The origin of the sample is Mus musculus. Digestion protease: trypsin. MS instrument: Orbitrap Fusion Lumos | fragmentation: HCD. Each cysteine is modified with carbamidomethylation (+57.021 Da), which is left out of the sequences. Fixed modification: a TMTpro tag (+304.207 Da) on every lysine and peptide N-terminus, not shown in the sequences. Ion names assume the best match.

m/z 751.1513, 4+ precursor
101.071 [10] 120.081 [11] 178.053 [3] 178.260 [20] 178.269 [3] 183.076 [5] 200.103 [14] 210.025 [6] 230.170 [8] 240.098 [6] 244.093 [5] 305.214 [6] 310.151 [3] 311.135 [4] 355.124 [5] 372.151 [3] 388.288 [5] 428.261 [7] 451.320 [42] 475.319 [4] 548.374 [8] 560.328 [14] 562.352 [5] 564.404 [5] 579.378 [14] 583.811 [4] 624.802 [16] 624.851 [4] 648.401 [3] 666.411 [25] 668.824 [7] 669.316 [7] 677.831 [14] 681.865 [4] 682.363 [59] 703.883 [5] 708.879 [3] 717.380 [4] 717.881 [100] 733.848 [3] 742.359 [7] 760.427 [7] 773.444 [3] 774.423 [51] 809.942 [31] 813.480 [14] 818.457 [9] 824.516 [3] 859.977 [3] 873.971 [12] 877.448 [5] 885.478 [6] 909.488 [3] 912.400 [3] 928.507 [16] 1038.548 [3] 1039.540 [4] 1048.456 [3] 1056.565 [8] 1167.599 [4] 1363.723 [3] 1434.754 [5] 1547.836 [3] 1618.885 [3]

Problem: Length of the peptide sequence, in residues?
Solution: 21 amino acid residues.

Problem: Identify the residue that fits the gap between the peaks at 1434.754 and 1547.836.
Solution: That is a gap of 113.082, so it matches leucine or isoleucine (L/I) (residue mass 113.084).

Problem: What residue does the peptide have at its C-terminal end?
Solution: Lysine, i.e. K.

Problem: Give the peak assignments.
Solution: b10^2+ = 717.881, b9^2+ = 682.363, b11^2+ = 774.423, y1 = 451.320, b12^2+ = 809.942, y3 = 666.411, y5 = 928.507, y4 = 813.480, AQ internal = 200.103, b7^2+ = 560.328, y2 = 579.378, b13^2+ = 873.971, imm(F) = 120.081, imm(Q) = 101.071, y6 = 1056.565, whole tag = 305.214, b10 = 1434.754, y13^2+ = 877.448, y2-NH3 = 562.352, QD internal = 244.093, b8^2+ = 624.851, y6-NH3 = 1039.540, y7-NH3 = 1167.599, y7-H2O^2+ = 583.811, b14^2+ = 909.488, b9 = 1363.723, b10-H2O^2+ = 708.879, y3-H2O = 648.401, b12 = 1618.885, QQD internal = 372.151, y6-H2O = 1038.548, b11 = 1547.836

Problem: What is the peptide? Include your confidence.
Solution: RPAVYIDEDALAQAQQDFSQK - 99%

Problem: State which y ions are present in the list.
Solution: y1, y2, y3, y4, y5, y6 and y13.